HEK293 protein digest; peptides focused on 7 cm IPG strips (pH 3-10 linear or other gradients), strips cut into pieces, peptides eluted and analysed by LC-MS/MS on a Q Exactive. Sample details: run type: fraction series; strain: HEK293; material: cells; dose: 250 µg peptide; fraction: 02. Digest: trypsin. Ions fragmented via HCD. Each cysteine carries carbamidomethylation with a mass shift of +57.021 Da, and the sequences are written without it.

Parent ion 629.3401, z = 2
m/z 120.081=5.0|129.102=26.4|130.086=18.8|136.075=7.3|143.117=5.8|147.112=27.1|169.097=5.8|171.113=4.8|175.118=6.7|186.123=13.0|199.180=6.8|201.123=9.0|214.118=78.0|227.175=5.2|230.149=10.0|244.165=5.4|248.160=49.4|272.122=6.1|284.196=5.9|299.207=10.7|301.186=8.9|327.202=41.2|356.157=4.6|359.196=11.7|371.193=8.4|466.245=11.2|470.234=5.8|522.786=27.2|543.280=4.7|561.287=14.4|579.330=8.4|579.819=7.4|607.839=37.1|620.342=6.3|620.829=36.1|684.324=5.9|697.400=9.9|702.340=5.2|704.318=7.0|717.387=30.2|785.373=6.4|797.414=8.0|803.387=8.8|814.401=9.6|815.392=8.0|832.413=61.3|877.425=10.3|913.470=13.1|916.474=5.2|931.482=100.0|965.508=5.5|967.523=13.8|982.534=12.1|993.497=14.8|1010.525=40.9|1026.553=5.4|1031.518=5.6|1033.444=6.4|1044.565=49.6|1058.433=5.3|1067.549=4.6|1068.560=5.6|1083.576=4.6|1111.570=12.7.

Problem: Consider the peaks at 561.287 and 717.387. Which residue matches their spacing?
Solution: The spacing comes out at 156.100. That corresponds to arginine (R), residue mass 156.101.

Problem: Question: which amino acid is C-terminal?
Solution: Lysine, symbol K.

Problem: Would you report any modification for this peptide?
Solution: Yes. Modification(s): carbamylation on the N-terminus.

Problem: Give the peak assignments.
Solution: y8 (931.482), b2 (214.118), y7 (832.413), y9 (1044.565), y2 (248.160), b3 (327.202), b9 (1010.525), parent-NH3++ (620.829), y6 (717.387), y9++ (522.786), y1 (147.112), y1-H2O (129.102), y1-NH3 (130.086), b9-NH3 (993.497), y5 (561.287), y8-H2O (913.470), a2 (186.123), b10 (1111.570), a9 (982.534), y6++ (359.196), y8++ (466.245), a3 (299.207), y2-H2O (230.149), b6 (697.400), y7-H2O (814.401), y10++ (579.330), y7-NH3 (815.392), internal-LL-CO (199.180), parent-H2O++ (620.342), internal-RPSE (470.234), y9-H2O (1026.553), internal-LL (227.175), y5-H2O (543.280), a10 (1083.576)

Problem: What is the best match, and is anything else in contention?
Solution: [+43.0058]-GLLVDRPSETK (99%)

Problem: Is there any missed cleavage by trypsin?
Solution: Missed cleavages: none.